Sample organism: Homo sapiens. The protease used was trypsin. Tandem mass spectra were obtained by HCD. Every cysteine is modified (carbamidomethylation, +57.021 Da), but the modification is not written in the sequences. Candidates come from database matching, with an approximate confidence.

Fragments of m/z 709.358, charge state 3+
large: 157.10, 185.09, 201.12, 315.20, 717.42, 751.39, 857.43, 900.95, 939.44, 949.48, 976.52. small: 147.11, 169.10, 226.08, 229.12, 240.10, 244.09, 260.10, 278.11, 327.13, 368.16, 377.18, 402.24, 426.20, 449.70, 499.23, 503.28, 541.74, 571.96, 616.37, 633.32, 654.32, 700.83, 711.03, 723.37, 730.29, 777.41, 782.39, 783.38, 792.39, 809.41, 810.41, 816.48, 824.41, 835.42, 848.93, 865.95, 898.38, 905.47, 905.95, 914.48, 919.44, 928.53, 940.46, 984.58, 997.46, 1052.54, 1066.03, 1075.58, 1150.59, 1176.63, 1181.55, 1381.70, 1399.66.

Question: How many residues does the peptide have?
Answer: 20 residues long.

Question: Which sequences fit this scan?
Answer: DLPSPDSRNCPAVTLTSPAK (99%)

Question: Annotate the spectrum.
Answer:
y1 147.11
int PS-CO 157.10
int PA 169.10
int PS 185.09
a2 201.12
b2 229.12
y3 315.20
y4 402.24
b8-NH3(2+) 426.20
y5 503.28
y6 616.37
y18(3+) 633.32
y7 717.42
int PDSRNC 730.29
y14(2+) 751.39
y8 816.48
y16(2+) 857.43
y17(2+) 900.95
y18(2+) 949.48
y10 984.58